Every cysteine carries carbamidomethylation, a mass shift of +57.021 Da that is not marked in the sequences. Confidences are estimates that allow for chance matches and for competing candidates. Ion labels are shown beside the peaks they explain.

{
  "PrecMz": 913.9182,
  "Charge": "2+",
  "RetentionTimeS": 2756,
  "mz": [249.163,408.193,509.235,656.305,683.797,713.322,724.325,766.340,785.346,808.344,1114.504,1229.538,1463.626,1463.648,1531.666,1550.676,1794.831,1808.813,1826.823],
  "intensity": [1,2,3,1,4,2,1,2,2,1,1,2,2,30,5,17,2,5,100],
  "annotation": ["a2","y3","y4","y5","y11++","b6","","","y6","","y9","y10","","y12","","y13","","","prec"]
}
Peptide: LYSPHDDTIEFTCTK
Reliability: 99%
Mods: only the fixed ones
Formula: C80H119N19O28S
Monoisotopic mass: 1825.8193 Da
Precursor error: +1.4 ppm
Explained intensity: 90%
Backbone bonds with an ion: 9 of 14
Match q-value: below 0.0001
Precursor neutral mass: 1825.822 Da
Order taken from the database: L1-Y2, D7-I9, C13-K15

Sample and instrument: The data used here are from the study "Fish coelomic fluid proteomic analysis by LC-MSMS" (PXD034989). Enzyme used for proteolysis: trypsin. Data acquired on timsTOF Pro.